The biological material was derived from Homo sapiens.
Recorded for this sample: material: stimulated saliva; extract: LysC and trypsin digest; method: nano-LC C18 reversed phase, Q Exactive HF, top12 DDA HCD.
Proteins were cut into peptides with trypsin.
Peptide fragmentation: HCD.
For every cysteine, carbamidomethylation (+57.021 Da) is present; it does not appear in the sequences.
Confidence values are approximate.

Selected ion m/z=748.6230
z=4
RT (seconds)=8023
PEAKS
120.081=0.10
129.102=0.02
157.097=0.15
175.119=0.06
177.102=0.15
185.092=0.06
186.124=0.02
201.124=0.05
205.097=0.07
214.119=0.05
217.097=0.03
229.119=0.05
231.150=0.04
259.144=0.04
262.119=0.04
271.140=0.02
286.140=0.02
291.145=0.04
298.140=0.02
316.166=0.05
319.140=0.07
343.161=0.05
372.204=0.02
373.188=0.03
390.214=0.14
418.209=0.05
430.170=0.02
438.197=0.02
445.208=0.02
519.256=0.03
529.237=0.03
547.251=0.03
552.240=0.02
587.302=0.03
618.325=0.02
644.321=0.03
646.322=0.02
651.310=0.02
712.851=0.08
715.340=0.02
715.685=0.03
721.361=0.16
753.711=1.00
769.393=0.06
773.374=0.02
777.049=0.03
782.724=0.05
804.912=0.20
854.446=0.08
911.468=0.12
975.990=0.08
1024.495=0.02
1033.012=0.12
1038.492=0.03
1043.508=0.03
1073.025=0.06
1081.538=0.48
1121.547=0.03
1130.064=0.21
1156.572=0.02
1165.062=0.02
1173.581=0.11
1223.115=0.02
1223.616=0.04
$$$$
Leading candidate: GFGGVQ[Deamidated]VSPPNENVAIHNPFRPWWER
P(correct): 0.99
Chemical formula: C138H195N39O37 | Mass error: +1.8 ppm | Bond coverage: 19 of 25 | Observed mass: 2990.463 Da
Peak identities:
753.711: y18^3
1081.538: y17^2
1130.064: y18^2
804.912: y12^2
721.361: y17^3
177.102: a2
157.097: int(GV)
390.214: a5
1033.012: y16^2
911.468: y14^2
120.081: immonium F
854.446: y13^2
712.851: y10^2
975.990: y15^2
319.140: b4
205.097: b2
185.092: int(SP)
769.393: y11^2
1073.025: y17-NH3^2
175.119: y1
782.724: y19^3
229.119: int(VQ[Deamidated])
214.119: int(NV)
343.161: int(ENV)
201.124: int(VQ[Deamidated]-CO)
418.209: b5
1223.616: y20^2 13C
262.119: b3
291.145: a4
519.256: a6
1121.547: y18-NH3^2
587.302: y8^2
644.321: y9^2
547.251: b6
529.237: b6-H2O
1156.572: y8-NH3
773.374: y5
129.102: int(GV-CO)
646.322: b7
186.124: int(NV-CO)
286.140: int(GVQ[Deamidated])
1223.115: y20^2
552.240: int(PPNEN)
715.340: b8-H2O
618.325: a7
438.197: int(PPNE)
1165.062: y19-NH3^2
651.310: int(PPNENV)
1024.495: y16-NH3^2